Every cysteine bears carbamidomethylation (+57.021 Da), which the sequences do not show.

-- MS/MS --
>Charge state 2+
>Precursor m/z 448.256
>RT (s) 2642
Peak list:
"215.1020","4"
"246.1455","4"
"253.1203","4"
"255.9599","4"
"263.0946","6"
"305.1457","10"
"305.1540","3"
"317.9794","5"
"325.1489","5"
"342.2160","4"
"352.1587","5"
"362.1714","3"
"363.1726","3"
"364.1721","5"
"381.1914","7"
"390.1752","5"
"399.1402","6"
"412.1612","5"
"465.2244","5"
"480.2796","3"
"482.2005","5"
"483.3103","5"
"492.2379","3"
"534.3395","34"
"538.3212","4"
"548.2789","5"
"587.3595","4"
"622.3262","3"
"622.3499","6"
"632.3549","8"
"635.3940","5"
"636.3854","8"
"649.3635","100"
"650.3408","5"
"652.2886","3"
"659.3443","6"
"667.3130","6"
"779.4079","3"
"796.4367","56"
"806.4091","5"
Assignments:
| m/z | ion |
|---|---|
| 534.34 | y4+ |
| 649.36 | y5+ |
| 796.44 | y6+ |
| 362.17 | b3+ |
| 779.41 | y6-NH3+ |
| 215.10 | int. DV |
Putative peptide: VFDVLFR - fairly confident, 90%
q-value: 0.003 | Protein: Cysteine--tRNA ligase (cysS, B8GZS3) | Residues: 47-53 | Taxon: Caulobacter vibrioides | Measured neutral mass: 894.497 Da

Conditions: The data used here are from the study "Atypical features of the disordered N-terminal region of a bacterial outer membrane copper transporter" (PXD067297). The biological material was derived from Caulobacter vibrioides NA1000. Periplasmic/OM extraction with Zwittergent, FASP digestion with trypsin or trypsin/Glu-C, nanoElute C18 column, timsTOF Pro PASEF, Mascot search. Sample details: strain: NA1000; medium: PYE. Digestion was done with trypsin. Mass spectrometer used: timsTOF Pro.